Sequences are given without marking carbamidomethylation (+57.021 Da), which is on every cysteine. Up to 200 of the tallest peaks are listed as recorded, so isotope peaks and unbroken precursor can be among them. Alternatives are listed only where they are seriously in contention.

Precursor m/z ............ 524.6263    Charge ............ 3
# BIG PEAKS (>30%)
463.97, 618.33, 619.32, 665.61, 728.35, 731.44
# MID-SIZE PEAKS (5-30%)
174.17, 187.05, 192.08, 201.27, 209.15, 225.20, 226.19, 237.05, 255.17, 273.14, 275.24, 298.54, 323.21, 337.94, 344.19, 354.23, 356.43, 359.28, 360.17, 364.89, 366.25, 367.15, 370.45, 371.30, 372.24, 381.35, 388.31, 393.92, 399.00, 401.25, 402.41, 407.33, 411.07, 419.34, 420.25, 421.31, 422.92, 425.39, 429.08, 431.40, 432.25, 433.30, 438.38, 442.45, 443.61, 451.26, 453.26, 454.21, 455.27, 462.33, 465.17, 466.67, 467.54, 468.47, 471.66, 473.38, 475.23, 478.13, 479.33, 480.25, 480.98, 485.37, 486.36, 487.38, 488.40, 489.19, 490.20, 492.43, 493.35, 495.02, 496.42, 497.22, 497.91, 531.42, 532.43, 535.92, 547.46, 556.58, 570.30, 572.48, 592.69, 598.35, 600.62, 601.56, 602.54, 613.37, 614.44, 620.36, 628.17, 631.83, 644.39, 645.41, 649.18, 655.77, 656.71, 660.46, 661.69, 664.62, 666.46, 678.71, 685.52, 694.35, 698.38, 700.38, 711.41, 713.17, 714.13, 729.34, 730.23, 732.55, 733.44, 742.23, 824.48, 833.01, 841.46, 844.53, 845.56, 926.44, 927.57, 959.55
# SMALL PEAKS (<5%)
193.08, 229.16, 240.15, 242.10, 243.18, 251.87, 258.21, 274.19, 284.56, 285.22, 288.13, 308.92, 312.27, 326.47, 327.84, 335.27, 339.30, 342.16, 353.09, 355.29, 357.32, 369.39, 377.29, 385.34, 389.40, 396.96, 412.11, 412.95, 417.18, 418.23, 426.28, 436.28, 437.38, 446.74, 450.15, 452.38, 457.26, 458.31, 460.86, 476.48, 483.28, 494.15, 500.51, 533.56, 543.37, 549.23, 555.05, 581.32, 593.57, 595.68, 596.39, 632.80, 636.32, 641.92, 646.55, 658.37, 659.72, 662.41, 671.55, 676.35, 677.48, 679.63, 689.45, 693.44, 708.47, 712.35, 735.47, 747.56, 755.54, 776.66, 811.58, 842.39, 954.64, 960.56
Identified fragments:
ion	m/z
y(6)	731.44
y(5)	618.33
b(6)	728.35
y(11)^2+	665.61
y(5) isotope	619.32
b(7)	841.46
y(6) isotope	732.55
y(8)^2+	480.25
b(4) or y(4)-H2O	485.37
y(7)^2+	422.92
y(6)^2+	366.25
b(7)^2+	421.31
y(3)	388.31
b(6)^2+	364.89
y(3)-NH3	371.30
y(8)	959.55
y(7)	844.53
b(5)	613.37
b(3)-H2O	354.23
y(2)	275.24
y(7) isotope	845.56
b(7) isotope	842.39
y(8) isotope	960.56
y(3) isotope	389.40
Peptide candidates:
1) NKELQDIIDDLKK, probability 99%
Mods: none
Formula: C68H118N18O24
Error: +0.3 ppm
Explained intensity: 28%
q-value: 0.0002
From protein: Flagellar attachment zone protein 1 (TCDM_07343, V5BAB9)
Protein positions: 392-404
Species: Trypanosoma cruzi
Order taken from the database: N1-K2, E3-Q5

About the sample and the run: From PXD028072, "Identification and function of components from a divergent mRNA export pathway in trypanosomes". Species: Trypanosoma cruzi Dm28c. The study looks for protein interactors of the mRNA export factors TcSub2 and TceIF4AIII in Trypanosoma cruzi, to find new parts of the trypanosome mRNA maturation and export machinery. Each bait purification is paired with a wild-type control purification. Sample details: strain: Dm28c; genotype: wild type. Digestion: trypsin. Spectrometer: LTQ Orbitrap XL ETD. Fragments were measured at unit resolution, so match them within 0.5 m/z.